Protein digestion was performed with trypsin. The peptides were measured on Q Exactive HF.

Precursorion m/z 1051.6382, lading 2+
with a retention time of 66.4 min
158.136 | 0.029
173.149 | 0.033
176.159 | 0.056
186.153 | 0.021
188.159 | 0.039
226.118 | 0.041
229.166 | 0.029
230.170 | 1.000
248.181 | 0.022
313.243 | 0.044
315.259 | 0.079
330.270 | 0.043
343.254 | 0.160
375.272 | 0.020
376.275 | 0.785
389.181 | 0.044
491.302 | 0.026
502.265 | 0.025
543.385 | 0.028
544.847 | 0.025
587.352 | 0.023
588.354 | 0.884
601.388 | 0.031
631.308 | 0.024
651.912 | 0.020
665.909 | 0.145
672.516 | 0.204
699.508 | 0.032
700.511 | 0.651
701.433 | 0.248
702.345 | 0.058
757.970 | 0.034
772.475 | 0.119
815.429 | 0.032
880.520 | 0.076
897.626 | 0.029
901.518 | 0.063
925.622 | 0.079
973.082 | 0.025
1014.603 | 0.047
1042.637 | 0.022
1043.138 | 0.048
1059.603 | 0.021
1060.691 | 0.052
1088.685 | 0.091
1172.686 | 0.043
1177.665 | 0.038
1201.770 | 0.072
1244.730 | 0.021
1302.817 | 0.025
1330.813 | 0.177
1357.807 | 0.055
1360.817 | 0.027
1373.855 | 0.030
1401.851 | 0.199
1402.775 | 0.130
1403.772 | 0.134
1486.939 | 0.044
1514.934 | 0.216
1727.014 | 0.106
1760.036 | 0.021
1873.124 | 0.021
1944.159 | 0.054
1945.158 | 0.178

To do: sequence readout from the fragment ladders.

A precursor at m/z 1051.6382 with charge 2+ means a neutral mass of 2101.262 Da.

Beginning at water plus a proton (19.018), read the y ions from the C-terminus:
y1 376.275: +357.257 = K(+229.16)
y2 491.302: +115.027 = D
y3 588.354: +97.052 = P
y4 701.433: +113.079 = L/I
y5 772.475: +71.042 = A
y6 901.518: +129.043 = E
y7 1014.603: +113.085 = L/I
y8 1177.665: +163.062 = Y
y10 1402.775: +225.110 = a gap that fits P + Q (order open)
y11 1760.036: +357.261 = K(+229.16)
Remaining mass between the last y ion and MH+: 342.23 = L/I with the terminal +229.16

Start at 1.007 (a proton) and follow the b series from the N-terminus:
b1 343.254: +342.247 = L/I with the terminal +229.16
b2 700.511: +357.257 = K(+229.16)
b4 925.622: +225.111 = a gap that fits P + Q (order open)
b5 1088.685: +163.063 = Y
b6 1201.770: +113.085 = L/I
b7 1330.813: +129.043 = E
b8 1401.851: +71.038 = A
b9 1514.934: +113.083 = L/I
b11 1727.014: +212.080 = a gap that fits D + P (order open)
Last b -> MH+ - H2O (whole peptide): 357.24 = K(+229.16)

Sequence with mass gaps: (tmt)-LK(tmt)(225.111 Da)YLEALPDK(tmt). L is written for L/I.

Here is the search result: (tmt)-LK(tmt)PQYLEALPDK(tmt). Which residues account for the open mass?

225.111 = PQ (calculated 225.111)
The peptide's calculated mass is 2101.276 Da.

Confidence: secure
Explained peaks: intact tag at 230.170 | y3 at 588.354 | y1 at 376.275 | b2 at 700.511 | y4 at 701.433 | b9 at 1514.934 | a2 at 672.516 | b8 at 1401.851 | b7 at 1330.813 | b1 at 343.254 | b7^2+ at 665.909 | y10 isotope at 1403.772 | y10 at 1402.775 | y5 at 772.475 | b11 at 1727.014 | b5 at 1088.685 | b4 at 925.622 | a1 at 315.259 | y11^2+ at 880.520 | b6 at 1201.770 | y6 at 901.518 | int PQYLEA at 702.345 | a5 at 1060.691 | p-NH3^2+ at 1043.138 | y7 at 1014.603 | int PQY at 389.181 | a9 at 1486.939 | int PQ at 226.118 | y8 at 1177.665 | b9^2+ at 757.970 | b6^2+ at 601.388 | a8 at 1373.855 | a4 at 897.626 | y2 at 491.302 | int PQYL at 502.265 | a7 at 1302.817 | int PQYLE at 631.308 | p-H2O^2+ at 1042.637 | y11 at 1760.036